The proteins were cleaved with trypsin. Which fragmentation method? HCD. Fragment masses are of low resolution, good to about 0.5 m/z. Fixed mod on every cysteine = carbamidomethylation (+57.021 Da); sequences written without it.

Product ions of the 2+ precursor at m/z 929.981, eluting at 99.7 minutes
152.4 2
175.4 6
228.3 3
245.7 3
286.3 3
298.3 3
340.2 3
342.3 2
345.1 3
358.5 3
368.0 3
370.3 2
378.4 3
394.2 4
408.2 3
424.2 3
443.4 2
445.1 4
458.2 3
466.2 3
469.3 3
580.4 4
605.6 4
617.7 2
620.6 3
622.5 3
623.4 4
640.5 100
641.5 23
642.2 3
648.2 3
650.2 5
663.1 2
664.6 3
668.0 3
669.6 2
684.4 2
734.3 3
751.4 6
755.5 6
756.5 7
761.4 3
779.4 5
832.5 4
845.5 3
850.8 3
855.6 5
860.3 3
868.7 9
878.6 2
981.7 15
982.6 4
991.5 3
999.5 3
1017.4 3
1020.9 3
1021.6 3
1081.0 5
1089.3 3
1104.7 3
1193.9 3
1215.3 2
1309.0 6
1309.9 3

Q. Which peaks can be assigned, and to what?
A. y1 +R at 175.4, y6 at 640.5, y7 +D at 755.5, y8 +L at 868.7, y9 +I at 981.7, y11 +LV at 1193.9, y12 +D at 1309.0, b8 at 779.4, b9 +V at 878.6, b10 +I at 991.5, b11 +L at 1104.7, y2-H2O at 228.3, y3-NH3 at 342.3, y6-H2O at 622.5, b5-H2O at 370.3, b8-H2O at 761.4, y6+i at 641.5, y9+i at 982.6, y12+i at 1309.9

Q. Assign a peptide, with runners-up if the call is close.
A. GSGADYDLVILDPPSLAR (99%)

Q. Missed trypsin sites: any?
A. It has none.

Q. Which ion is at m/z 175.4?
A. Ion: y1. m/z: 175.4. Corresponds to the last residue (R), charge 1+.

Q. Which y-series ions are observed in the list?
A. y1, y6, y7, y8, y9, y11 and y12.

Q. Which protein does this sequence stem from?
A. Ribosomal RNA large subunit methyltransferase DR_0049 (DR_0049, Q9RYA1), residues 303 to 320.